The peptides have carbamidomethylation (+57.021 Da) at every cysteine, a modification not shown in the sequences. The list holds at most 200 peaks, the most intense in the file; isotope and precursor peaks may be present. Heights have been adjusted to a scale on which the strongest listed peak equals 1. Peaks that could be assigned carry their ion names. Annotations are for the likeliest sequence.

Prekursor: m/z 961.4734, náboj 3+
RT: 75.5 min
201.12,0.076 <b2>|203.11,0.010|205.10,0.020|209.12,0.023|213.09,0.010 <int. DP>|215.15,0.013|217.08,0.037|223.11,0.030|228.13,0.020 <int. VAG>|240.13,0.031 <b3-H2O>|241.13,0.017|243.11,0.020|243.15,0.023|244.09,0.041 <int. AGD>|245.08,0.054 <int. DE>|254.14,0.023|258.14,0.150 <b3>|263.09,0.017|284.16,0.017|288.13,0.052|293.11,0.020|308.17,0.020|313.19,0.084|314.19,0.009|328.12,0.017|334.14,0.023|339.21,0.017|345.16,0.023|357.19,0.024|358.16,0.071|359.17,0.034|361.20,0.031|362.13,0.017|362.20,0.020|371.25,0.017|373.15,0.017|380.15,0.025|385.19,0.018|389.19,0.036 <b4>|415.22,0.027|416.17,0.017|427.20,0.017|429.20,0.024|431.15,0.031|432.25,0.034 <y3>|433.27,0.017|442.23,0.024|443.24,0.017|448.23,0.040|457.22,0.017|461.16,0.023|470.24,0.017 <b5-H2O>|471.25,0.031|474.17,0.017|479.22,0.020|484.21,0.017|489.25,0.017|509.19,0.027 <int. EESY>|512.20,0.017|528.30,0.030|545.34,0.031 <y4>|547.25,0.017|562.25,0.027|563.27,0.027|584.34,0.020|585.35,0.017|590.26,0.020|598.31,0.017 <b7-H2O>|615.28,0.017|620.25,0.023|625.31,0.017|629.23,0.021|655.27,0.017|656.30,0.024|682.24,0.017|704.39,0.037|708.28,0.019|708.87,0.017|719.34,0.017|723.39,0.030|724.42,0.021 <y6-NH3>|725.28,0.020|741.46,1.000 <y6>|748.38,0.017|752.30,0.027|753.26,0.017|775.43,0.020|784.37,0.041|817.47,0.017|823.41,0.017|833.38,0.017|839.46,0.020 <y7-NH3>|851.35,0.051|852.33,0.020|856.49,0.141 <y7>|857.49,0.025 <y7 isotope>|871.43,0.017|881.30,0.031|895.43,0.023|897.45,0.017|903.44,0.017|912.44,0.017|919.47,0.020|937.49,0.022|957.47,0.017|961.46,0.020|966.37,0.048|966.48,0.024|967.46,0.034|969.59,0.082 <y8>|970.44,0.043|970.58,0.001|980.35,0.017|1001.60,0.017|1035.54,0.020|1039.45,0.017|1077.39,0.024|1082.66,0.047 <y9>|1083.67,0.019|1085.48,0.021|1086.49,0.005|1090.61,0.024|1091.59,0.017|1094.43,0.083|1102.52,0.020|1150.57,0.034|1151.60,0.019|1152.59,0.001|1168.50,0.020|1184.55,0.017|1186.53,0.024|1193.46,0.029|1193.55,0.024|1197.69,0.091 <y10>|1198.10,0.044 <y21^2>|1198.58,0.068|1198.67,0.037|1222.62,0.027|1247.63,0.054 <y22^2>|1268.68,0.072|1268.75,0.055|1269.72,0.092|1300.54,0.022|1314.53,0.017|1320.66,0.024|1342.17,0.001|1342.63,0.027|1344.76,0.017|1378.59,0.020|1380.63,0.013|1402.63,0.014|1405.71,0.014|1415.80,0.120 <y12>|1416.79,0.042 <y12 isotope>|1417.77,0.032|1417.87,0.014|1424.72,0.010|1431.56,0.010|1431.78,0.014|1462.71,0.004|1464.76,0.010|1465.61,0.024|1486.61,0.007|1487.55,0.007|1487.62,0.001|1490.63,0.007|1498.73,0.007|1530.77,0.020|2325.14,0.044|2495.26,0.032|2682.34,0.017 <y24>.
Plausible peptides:
1. TVGMVAGDEESYEVFADLLDPVIKER - 0.90
PTMs: none; Chemical formula: C127H200N30O44S; Precursor neutral mass: 2881.398 Da; Stretches of unproven order: T1-V2, A6-V14, F15-A16, P21-V22, K24-R26

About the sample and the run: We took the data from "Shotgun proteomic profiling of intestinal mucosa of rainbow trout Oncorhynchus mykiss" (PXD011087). Derived from Oncorhynchus mykiss. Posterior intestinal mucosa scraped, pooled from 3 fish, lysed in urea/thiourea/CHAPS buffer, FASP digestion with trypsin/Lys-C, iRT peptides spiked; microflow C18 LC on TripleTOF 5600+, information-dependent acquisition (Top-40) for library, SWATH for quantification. The sample: material: posterior intestinal mucosa; treatment: Yersinia ruckeri biotype 1 (CSF007-82) bath exposure; time: 3 days post exposure; extract: FASP tryptic digest. Cleavage enzyme: trypsin. Analysis was carried out on TripleTOF 5600.